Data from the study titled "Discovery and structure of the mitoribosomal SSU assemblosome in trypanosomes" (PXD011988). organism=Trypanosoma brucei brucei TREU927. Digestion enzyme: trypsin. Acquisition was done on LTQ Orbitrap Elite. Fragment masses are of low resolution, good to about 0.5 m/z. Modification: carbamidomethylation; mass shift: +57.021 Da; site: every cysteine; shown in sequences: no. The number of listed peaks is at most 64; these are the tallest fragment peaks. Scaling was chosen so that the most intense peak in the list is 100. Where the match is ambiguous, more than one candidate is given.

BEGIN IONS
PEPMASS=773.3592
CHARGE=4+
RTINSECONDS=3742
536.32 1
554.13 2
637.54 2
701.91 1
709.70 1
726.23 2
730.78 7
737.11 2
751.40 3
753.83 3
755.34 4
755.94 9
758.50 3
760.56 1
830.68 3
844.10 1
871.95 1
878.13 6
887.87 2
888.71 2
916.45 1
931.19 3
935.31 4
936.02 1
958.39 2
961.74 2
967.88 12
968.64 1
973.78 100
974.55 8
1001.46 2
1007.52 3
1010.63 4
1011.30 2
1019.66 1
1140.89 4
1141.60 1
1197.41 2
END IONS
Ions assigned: 830.68: y13++, 887.87: y14++ +D, 1140.89: y19++, 1197.41: y20++ +L, 935.31: y24+++, 973.78: y25+++ +N[+0.9840], 967.88: y25-H2O+++ or y25-NH3+++
Call: ATN[+0.9840]GDTHLGGEDFDLCLSDHILEEFRK
Estimated probability: 45%
Measured neutral mass: 3089.408 Da